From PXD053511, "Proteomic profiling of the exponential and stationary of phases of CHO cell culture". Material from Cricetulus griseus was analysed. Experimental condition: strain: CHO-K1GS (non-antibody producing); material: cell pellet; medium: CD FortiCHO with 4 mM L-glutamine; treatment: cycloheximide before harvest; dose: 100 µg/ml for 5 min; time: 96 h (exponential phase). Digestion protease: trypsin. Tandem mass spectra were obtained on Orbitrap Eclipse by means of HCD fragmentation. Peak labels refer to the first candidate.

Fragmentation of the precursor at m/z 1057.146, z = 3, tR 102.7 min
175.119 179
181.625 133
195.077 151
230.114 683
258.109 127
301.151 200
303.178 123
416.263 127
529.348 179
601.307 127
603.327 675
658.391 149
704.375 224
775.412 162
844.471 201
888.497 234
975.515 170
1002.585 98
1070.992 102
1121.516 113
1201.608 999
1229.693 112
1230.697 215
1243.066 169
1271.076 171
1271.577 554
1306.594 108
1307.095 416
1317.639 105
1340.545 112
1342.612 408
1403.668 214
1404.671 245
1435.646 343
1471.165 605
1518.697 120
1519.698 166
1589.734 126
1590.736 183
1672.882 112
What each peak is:
y(1) +R	175.119
y(2) +Q	303.178
y(3) +L	416.263
y(4) +L	529.348
y(5) +E	658.391
y(6) +W	844.471
y(7) +M	975.515
y(9) +PE	1201.608
y(9)(2+)	601.307
y(11) +SD	1403.668
y(12) +D	1518.697
y(13) +A	1589.734
y(22)(2+)	1271.076
y(23)(2+) +A	1306.594
b(2) +TQ	230.114
b(3) +A	301.151
int(AGE)	258.109
y(11) isotope	1404.671
y(12) isotope	1519.698
y(13) isotope	1590.736
Top candidate: TQAGEAAGGWTGQETLADSDPEMWELLQR, carrying a sodium ion in place of a proton (+21.982 Da) at an undetermined site (probable)
Neutral mass: 3168.416 Da